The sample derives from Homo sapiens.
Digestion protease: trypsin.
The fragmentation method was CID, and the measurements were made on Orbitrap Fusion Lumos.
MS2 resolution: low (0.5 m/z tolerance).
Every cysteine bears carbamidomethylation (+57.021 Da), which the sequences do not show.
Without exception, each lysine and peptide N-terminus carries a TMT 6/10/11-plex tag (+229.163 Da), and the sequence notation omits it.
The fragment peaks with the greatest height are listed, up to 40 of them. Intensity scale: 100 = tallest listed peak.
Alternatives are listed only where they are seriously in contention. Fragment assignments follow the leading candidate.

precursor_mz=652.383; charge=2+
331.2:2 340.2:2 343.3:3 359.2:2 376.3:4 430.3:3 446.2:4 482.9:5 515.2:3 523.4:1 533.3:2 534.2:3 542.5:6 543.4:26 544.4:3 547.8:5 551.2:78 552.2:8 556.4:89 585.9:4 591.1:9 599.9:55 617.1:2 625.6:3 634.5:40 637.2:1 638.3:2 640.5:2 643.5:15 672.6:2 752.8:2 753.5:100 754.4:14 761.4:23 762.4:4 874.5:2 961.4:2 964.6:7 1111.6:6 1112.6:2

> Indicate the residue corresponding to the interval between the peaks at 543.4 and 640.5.
Delta = 97.1; match: proline (P) (residue mass 97.1).

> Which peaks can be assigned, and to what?
y3 +FSS at 340.2; y5 +PN at 551.2; y7 +PL at 761.4; y8 +L at 874.5; y9 +S at 961.4; b1 +I at 343.3; b2 +S at 430.3; b3 +L at 543.4; b4 +P at 640.5; b5 +L at 753.5; b7 +PN at 964.6; b8 +F at 1111.6; y5-H2O at 533.3; y5-NH3 at 534.2; a3 at 515.2; precursor-H2O 2+ at 643.5; b3 13C at 544.4; y5 13C at 552.2; b5 13C at 754.4; y7 13C at 762.4; b8 13C at 1112.6

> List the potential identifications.
ISLPLPNFSS - near certain, 99%